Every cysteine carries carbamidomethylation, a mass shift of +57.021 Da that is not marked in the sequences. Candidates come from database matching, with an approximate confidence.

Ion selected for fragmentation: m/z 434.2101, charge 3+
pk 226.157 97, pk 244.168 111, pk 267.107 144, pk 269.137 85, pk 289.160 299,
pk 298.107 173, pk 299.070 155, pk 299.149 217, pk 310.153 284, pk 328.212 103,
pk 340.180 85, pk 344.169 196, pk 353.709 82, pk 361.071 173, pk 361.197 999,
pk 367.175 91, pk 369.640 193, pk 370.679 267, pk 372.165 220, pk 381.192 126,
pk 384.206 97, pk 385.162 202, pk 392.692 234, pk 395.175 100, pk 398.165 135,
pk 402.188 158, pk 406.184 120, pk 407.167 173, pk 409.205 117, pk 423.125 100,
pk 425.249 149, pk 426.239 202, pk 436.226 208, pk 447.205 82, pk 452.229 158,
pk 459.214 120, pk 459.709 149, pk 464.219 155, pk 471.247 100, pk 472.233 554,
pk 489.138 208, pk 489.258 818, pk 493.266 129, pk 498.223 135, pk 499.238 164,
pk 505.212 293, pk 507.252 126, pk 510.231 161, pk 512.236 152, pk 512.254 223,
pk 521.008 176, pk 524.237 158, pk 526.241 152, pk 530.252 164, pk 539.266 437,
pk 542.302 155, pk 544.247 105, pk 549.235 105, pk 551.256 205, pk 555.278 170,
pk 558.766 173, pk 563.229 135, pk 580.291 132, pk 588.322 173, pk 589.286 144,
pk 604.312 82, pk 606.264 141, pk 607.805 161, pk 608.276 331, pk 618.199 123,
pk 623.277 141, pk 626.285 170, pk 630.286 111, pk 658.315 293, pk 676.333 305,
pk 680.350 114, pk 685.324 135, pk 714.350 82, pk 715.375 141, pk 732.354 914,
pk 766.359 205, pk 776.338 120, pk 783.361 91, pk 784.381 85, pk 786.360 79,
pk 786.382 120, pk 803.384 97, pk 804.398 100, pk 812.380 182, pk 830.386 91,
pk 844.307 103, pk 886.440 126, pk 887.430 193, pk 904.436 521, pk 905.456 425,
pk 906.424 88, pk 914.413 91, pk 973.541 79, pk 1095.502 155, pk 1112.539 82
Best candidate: STAHTAGWQWR (0.99)
PTMs: none | Chemical formula: C58H81N19O16 | Calculated monoisotopic mass: 1299.6109 Da | Mass error: -1.8 ppm
Assigned peaks: 344.169 (y2-NH3); 361.197 (y2); 372.165 (internal GWQ); 471.247 (y3-H2O); 472.233 (y3-NH3); 489.258 (y3); 498.223 (b5); 512.254 (y8-H2O²⁺); 551.256 (b6-H2O); 608.276 (b7-H2O); 626.285 (b7); 658.315 (y4-NH3); 732.354 (y5); 786.360 (y6-NH3); 803.384 (y6); 812.380 (b8); 886.440 (y7-H2O); 887.430 (y7-NH3); 904.436 (y7); 1095.502 (y9-NH3); 1112.539 (y9)

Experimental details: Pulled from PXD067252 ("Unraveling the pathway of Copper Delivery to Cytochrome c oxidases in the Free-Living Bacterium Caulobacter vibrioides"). Organism: Caulobacter vibrioides NA1000. Conditions of this sample: strain: NA1000; material: whole cells. Peptides were generated by digestion with trypsin. Acquired on timsTOF Pro.